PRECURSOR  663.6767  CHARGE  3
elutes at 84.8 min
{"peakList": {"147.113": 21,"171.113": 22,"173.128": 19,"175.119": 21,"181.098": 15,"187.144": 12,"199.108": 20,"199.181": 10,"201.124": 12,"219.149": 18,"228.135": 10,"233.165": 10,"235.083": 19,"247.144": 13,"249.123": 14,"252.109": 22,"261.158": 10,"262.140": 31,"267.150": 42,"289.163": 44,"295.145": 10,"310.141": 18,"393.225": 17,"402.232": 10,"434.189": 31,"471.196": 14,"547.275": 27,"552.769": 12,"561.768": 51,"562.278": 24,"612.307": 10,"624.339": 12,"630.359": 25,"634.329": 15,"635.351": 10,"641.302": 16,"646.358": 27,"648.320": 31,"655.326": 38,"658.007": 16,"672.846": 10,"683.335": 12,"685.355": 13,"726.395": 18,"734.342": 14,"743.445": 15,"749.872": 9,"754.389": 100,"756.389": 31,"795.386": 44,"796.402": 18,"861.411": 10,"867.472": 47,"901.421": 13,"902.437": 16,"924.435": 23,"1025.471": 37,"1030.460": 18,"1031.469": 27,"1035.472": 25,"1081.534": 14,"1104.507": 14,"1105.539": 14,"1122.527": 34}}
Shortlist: {"IAAHFDVLPTEFTLGDDK": "high, 99%"}
Elemental formula: C91H137N21O29; Calculated monoisotopic mass: 1987.9891 Da; Mass error: +9.6 ppm; Share of listed intensity explained: 47%; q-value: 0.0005; Specificity: one end was not made by the enzyme; Order not shown by the fragments: I1-H4, F5-D6, G15-D16
Annotated peaks:
y1	147.113
int(LG)	171.113
int(PT-H2O)	181.098
int(PT)	199.108
int(FT)	249.123
y2	262.140
b4	393.225
y4	434.189
int(AHFD)	471.196
y5	547.275
y10-H2O(2+)	552.769
y10(2+)	561.768
y6	648.320
b6	655.326
a7	726.395
b7	754.389
y7	795.386
b8	867.472
y8	924.435
y9	1025.471
y10	1122.527

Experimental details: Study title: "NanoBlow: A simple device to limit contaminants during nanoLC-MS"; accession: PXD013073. The material is from Mus musculus. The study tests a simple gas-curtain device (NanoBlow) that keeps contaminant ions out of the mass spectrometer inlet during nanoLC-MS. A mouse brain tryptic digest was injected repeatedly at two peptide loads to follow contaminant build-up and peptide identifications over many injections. Conditions of this sample: material: brain tryptic digest; dose: 100 ng peptide injected. The proteins were cleaved with trypsin. Acquisition: HCD on Q Exactive.